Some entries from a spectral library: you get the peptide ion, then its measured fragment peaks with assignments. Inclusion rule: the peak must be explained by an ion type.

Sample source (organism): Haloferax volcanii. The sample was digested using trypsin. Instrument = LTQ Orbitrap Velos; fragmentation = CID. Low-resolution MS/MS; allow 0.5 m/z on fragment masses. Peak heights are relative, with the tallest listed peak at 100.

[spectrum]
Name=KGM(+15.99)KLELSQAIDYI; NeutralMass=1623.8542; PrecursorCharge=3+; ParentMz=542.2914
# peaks
295.1=4 [y(2)]
410.3=6 [y(3)]
552.2=8 [b(10)^2]
608.5=44 [b(11)^2]
666.1=53 [b(12)^2]
747.6=100 [b(13)^2]
Reliability: 0.98

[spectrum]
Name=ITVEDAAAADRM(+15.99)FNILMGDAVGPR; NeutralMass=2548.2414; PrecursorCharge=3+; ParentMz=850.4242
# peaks
499.4=22 [y(5)]
671.5=83 [y(7)]
672.5=27 [y(7) M+1]
761.6=35 [b(14)^2]
797.2=22 [y(14)^2]
802.6=69 [y(8)]
803.6=21 [y(8) M+1]
818.3=91 [b(15)^2]
890.4=49 [y(16)^2]
915.7=51 [y(9)]
916.7=24 [y(9) M+1]
925.8=100 [y(17)^2]
940.0=17 [b(17)^2]
968.6=17 [b(18)^2]
996.8=30 [y(19)^2]
1054.4=48 [y(20)^2]
1111.5=60 [b(21)^2]
1139.9=24 [b(22)^2]
1168.6=76 [y(22)^2]
Reliability: 0.95

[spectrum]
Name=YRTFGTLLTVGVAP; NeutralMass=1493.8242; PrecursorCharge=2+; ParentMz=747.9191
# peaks
543.5=14 [y(6)]
625.6=19 [b(5)]
690.6=100 [b(13)^2]
839.7=30 [b(7)]
870.4=17 [y(9)]
952.4=97 [b(8)]
1053.8=11 [b(9)]
1152.8=17 [b(10)]
1380.0=11 [b(13)]
Reliability: 0.99